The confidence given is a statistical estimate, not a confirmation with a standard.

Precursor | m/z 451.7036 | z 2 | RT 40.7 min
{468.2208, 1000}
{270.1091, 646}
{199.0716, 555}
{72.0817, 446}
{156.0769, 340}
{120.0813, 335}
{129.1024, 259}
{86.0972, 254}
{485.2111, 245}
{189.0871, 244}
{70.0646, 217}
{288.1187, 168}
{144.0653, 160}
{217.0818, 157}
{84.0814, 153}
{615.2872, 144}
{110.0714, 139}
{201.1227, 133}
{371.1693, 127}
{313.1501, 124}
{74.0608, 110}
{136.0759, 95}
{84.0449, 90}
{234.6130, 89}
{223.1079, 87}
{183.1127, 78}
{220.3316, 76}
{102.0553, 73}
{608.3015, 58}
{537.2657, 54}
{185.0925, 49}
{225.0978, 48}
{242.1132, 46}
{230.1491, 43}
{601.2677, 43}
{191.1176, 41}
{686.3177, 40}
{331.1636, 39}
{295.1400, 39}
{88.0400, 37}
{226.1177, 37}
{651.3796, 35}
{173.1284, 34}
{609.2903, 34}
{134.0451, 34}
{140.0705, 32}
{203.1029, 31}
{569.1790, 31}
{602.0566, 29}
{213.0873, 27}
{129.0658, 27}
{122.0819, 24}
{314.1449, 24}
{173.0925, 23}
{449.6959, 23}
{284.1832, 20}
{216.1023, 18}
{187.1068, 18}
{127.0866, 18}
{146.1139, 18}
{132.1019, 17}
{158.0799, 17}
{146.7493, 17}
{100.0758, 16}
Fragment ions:
* 468.2208 = y5
* 270.1091 = b3-18
* 199.0716 = b2-18
* 156.0769 = y1
* 120.0813 = F immonium
* 189.0871 = a2
* 70.0646 = P immonium
* 288.1187 = b3
* 217.0818 = b2
* 615.2872 = y6
* 110.0714 = H immonium
* 371.1693 = y4
* 313.1501 = int PGAS
* 74.0608 = T immonium
* 234.6130 = y5^2
* 225.0978 = y2-18
* 686.3177 = y7
* 88.0400 = a1
* 226.1177 = int PGA
* 129.0658 = int GA
* 314.1449 = y3
* 173.0925 = int TA
Best match: DTAFPGASH, 99%
Modifications: none; Monoisotopic mass: 901.3930 Da; Error: -0.4 ppm; Matched intensity: 60%; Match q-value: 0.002; From protein: Rho-related BTB domain-containing protein 3 (RHOBTB3, O94955); Protein positions: 311-319

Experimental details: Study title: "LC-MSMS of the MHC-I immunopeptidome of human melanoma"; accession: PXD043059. Source species: Homo sapiens. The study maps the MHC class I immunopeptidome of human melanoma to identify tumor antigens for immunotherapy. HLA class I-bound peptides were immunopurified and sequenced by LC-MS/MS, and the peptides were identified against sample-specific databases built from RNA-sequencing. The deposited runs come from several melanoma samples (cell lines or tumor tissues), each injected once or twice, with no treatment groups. The sample: extract: MHC class I immunoprecipitated peptides. The analysis was done without digesting the sample with a protease. MS/MS acquired on orbitrap.